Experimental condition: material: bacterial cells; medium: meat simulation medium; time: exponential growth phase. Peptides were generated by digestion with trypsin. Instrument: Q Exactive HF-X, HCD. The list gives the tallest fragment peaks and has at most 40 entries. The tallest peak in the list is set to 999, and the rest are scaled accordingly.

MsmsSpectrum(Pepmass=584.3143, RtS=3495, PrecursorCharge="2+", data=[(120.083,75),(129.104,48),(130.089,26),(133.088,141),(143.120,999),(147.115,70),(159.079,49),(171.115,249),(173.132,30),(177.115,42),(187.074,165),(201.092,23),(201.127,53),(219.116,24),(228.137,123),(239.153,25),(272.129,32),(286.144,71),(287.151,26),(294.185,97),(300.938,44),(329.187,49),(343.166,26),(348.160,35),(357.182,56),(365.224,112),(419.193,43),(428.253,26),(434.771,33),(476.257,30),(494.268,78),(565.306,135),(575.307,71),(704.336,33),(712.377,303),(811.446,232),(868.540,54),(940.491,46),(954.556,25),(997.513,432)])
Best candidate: GIGEVFAEAFK [0.99]
Calculated monoisotopic mass: 1166.5972 Da; Mass error: +14.4 ppm; Matched intensity: 86%; Bond coverage: 9 of 10; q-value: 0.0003; Source protein: Xanthine phosphoribosyltransferase (xpt, A0A1D2K871); Order not fixed by the main ion series: G1-I2
Annotated peaks: immonium F at 120.083; y1-H2O+ at 129.104; y1-NH3+ at 130.089; a2+ at 143.120; y1+ at 147.115; internal GE-CO at 159.079; b2+ at 171.115; internal GE at 187.074; internal AE at 201.092; internal FA at 219.116; b3+ at 228.137; internal AEA at 272.129; internal GEV at 286.144; y2+ at 294.185; a4+ at 329.187; internal FAE at 348.160; b4+ at 357.182; y3+ at 365.224; y4-H2O+ at 476.257; y4+ at 494.268; y5+ at 565.306; precursor-H2O++ at 575.307; y6+ at 712.377; y7+ at 811.446; y8+ at 940.491; y9+ at 997.513